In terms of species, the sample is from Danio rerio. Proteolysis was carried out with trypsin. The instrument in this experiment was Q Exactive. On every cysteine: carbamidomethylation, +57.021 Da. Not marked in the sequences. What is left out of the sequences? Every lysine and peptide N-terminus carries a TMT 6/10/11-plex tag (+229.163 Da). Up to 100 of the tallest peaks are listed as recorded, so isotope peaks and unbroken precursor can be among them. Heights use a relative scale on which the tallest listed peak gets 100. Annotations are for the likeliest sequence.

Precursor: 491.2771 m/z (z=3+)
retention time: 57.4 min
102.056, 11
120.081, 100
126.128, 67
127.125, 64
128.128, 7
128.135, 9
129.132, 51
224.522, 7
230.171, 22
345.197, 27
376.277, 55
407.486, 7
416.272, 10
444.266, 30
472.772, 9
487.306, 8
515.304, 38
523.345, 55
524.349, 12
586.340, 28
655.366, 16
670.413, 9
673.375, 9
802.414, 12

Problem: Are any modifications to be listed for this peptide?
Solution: No modifications to list.

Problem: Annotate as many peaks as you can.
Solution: imm. E 102.056, imm. F 120.081, reporter 126.128, reporter 127.125, reporter 128.128, reporter 128.135, reporter 129.132, whole tag 230.171, b1 345.197, y1 376.277, a2 416.272, b2 444.266, a3 487.306, b3 515.304, y2 523.345, y2 iso1 524.349, b4 586.340, b5-H2O 655.366, y3 670.413, b5 673.375, b6 802.414

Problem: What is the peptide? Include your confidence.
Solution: DVAASEFFK (confidence 0.99)

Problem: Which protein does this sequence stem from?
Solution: Beta-enolase isoform X1 (eno3, A0AC58IJ50), residues 245 to 253.